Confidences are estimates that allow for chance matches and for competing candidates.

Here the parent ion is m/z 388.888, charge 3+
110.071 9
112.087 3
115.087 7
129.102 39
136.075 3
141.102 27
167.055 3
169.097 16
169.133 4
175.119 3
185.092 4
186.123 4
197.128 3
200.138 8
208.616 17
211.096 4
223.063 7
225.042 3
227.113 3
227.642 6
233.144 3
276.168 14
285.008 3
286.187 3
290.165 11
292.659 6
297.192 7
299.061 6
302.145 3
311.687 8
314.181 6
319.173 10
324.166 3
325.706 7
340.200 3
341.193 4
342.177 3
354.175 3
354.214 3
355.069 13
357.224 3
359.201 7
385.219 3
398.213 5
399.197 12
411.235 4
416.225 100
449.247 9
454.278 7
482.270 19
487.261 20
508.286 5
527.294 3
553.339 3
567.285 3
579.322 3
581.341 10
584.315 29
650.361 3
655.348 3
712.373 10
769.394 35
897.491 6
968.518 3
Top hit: VPAKGGAPAPSRG (near certain, 99%)
Molecular formula: C50H85N17O15 | Calculated mass: 1163.6411 Da | Protein match: Disintegrin and metalloproteinase domain-containing protein 8 (ADAM8, P78325) | Observed mass: 1163.642 Da
Identified fragments:
112.087 Imm-R-NH3
141.102 PA-CO internal
169.097 PA internal
169.133 a2
185.092 PS internal
186.123 KG internal
197.128 b2
200.138 AK internal
208.616 y4²⁺
292.659 y6²⁺
297.192 PAK internal
302.145 y3-NH3
314.181 AKGG internal
319.173 y3
341.193 PSR internal
354.214 PAKG internal
398.213 y4-H2O
399.197 y4-NH3
411.235 PAKGG internal
416.225 y4
449.247 y10²⁺
482.270 PAKGGA internal
487.261 y5
567.285 y6-NH3
581.341 b7
584.315 y6
655.348 y7
712.373 y8
769.394 y9
897.491 y10
968.518 y11

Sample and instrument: The biological material was derived from Homo sapiens. Sample details: strain: EBV-transformed B-lymphoblastoid cell line; material: cells; medium: RPMI with 10% fetal calf serum; extract: HLA-DQ bound peptides, anti-DQ affinity purification and acid elution; method: nano-LC C18, Q Exactive data-dependent acquisition, positive mode. Tandem mass spectra were obtained by HCD.